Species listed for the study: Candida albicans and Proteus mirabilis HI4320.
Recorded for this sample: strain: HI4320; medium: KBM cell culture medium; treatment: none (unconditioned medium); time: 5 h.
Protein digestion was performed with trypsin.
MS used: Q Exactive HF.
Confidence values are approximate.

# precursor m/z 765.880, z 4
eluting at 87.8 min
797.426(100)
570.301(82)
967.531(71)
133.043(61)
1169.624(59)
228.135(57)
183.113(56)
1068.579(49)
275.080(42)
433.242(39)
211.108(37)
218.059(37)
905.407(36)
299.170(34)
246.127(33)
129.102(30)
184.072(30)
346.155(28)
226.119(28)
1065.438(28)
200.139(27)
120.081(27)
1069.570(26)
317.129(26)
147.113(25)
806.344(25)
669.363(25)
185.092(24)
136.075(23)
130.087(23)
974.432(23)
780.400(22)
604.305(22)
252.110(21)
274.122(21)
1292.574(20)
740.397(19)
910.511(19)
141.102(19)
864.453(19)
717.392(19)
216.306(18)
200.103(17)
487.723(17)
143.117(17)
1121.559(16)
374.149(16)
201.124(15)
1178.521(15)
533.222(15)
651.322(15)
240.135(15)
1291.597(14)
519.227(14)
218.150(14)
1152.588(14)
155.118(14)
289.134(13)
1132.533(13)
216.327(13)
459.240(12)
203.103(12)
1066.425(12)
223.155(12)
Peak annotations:
y1 +K: 147.113
y2 +A: 218.150
y4 +NT: 433.242
y5 +H: 570.301
y6 +V: 669.363
y7 +A: 740.397
y8 +G: 797.426
y9 +I: 910.511
y10 +G: 967.531
y11 +T: 1068.579
y12 +T: 1169.624
b2 +IN: 228.135
b10: 1132.533
b11 +C[Carbamidomethyl]: 1292.574
y1-H2O: 129.102
y1-NH3: 130.087
y2-NH3: 201.124
y8-NH3: 780.400
y12-NH3: 1152.588
b2-NH3: 211.108
a2: 200.139
TT-H2O internal: 185.092
QA internal: 200.103
TT internal: 203.103
GC[Carbamidomethyl] internal: 218.059
PQ internal: 226.119
C[Carbamidomethyl]L-CO internal: 246.127
NH internal: 252.110
C[Carbamidomethyl]L internal: 274.122
GC[Carbamidomethyl]G internal: 275.080
GIGA internal: 299.170
C[Carbamidomethyl]GV internal: 317.129
GC[Carbamidomethyl]GV internal: 374.149
Imm-C(cam): 133.043
Likeliest peptide: INPQANHEEVC[Carbamidomethyl]LLGC[Carbamidomethyl]GVTTGIGAVHNTAK
Est. probability: 0.99
Could also be: none close
Chemical formula: C128H210N40O43S2
Monoisotopic mass: 3059.4917 Da
Matched intensity: 65%
Cleavages seen: 14 of 28
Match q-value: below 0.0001
Neutral mass: 3059.491 Da
Residues whose order the peaks leave open: I1-N2, P3-V10, L12-V17, N26-T27